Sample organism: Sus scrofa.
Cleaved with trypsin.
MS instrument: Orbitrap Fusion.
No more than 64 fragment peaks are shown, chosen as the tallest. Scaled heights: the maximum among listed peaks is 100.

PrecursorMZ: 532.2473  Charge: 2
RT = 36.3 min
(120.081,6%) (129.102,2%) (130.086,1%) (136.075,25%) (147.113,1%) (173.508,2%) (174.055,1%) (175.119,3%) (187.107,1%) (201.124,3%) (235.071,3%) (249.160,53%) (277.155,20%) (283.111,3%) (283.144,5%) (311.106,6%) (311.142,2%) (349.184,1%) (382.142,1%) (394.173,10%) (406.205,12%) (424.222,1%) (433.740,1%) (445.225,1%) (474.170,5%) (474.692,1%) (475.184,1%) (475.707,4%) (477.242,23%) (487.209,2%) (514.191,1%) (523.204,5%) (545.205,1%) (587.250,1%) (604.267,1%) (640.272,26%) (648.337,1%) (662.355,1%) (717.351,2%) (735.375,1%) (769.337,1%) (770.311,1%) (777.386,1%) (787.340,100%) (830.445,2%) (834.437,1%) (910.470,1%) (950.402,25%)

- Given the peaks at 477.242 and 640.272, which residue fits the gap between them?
  The gap equals 163.030 and corresponds to methionine (M) with dioxidation, which has a residue mass of 163.030.

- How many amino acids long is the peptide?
  Its length is 9 residues.

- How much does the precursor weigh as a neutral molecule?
  1062.480 Da, calculated as (m/z − 1.00728) × 2.

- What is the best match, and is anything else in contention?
  IYFM[+31.9898]AGSSR [90%]

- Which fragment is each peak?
  120.08: F immonium
136.08: Y immonium
175.12: y1+
249.16: a2+
277.16: b2+
283.11: internal-FM[+31.9898]-CO
283.14: internal-YF-CO
311.11: internal-FM[+31.9898]
311.14: internal-YF
349.18: y3+
382.14: internal-FM[+31.9898]A
394.17: y7++
406.21: y4+
424.22: b3+
474.17: internal-YFM[+31.9898]
475.71: y8++
477.24: y5+
545.21: internal-YFM[+31.9898]A
587.25: b4+
640.27: y6+
769.34: y7-H2O+
770.31: y7-NH3+
787.34: y7+
950.40: y8+

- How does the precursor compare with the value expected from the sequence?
  -0.4 ppm, based on a calculated m/z of 532.2475.

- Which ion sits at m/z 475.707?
  At m/z 475.707 the ion is y8++, which denotes the last 8 residues (YFMAGSSR), charge 2+.